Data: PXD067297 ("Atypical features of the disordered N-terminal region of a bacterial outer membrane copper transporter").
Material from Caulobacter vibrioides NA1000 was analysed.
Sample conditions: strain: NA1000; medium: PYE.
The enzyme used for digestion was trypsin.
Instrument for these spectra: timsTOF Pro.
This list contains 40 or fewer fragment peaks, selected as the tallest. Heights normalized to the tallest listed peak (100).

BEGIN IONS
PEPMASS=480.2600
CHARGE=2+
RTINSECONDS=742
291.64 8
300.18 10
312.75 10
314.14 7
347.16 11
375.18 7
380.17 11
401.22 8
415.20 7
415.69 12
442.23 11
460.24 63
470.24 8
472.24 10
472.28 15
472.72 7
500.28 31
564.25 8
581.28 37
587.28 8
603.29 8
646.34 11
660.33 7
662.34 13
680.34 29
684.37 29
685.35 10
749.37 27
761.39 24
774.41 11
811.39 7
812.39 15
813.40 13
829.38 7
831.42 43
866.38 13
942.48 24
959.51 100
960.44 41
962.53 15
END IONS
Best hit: KGGASVPSEK
Confidence: secure
Calculated mass: 958.5084 Da
Explained intensity: 43%
Bonds covered: 7 of 9
Protein match: General stress protein GsiB (CCNA_01236, A0A0H3C7G4)
Position in protein: 37-46
Organism: Caulobacter vibrioides
Measured neutral mass: 958.505 Da
Residues the ladder does not order: G3-A4, P7-S8
Fragment ions: 460.24 y4, 646.34 y6, 774.41 y8, 831.42 y9, 401.22 b5, 500.28 b6, 684.37 b8, 813.40 b9, 442.23 y4-H2O, 959.51 p